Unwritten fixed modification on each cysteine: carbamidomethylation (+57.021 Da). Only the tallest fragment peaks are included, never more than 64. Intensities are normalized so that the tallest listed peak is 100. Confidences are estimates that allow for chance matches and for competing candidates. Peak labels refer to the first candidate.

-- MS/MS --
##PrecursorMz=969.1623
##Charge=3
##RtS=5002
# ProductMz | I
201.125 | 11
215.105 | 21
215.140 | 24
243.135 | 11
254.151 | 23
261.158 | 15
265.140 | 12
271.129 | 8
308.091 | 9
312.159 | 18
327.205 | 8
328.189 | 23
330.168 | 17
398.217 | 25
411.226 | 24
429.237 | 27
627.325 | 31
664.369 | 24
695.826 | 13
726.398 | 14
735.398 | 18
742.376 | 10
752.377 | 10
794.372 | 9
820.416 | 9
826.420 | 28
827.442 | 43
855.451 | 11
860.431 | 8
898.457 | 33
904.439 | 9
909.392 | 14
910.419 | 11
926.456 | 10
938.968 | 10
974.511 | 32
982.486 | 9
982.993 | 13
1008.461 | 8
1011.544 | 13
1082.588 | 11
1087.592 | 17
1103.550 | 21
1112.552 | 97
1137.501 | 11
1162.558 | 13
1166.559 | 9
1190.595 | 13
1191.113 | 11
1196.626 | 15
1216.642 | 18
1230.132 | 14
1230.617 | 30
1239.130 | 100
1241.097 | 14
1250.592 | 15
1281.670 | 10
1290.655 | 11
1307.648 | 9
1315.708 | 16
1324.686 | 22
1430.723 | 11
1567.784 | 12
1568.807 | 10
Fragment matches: 201.125 -> internal TV | 215.105 -> b2 | 215.140 -> internal LT | 243.135 -> internal EL | 254.151 -> internal PGV | 261.158 -> y2 | 312.159 -> internal DLT-H2O | 328.189 -> b3 | 330.168 -> internal DLT | 398.217 -> y3 | 411.226 -> b4-H2O | 429.237 -> b4 | 627.325 -> y5 | 664.369 -> b7-H2O | 726.398 -> y6 | 827.442 -> y7 | 938.968 -> y16^2 | 974.511 -> y8 | 982.486 -> y17^2 | 982.993 -> y17^2 isotope | 1087.592 -> y9 | 1103.550 -> y19-H2O^2 | 1112.552 -> y19^2 | 1190.595 -> b22^2 | 1216.642 -> y10 | 1230.132 -> y22-H2O^2 | 1230.617 -> y22-NH3^2 | 1239.130 -> y22^2 | 1315.708 -> y11 | 1430.723 -> y12 | 1567.784 -> y13
Peptide call: VDLTPGVPYSHTAHDVELFTVTQHNK (near certain, 99%)
Elemental formula: C130H197N35O41 | Theoretical neutral mass: 2904.4406 Da | Share of listed intensity explained: 65% | Bonds covered: 18 of 25 | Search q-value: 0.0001 | From protein: Putative vitellogenin-2 (A0A4D5RGL4) | Protein's organism: Ixodes scapularis | Precursor neutral mass: 2904.465 Da

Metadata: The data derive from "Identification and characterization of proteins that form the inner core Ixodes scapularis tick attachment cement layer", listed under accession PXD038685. The study's record names Ixodes scapularis and Oryctolagus cuniculus. Sample details: extract: urea protein extract, trypsin digest. For digestion, trypsin was used. Run on Q Exactive HF.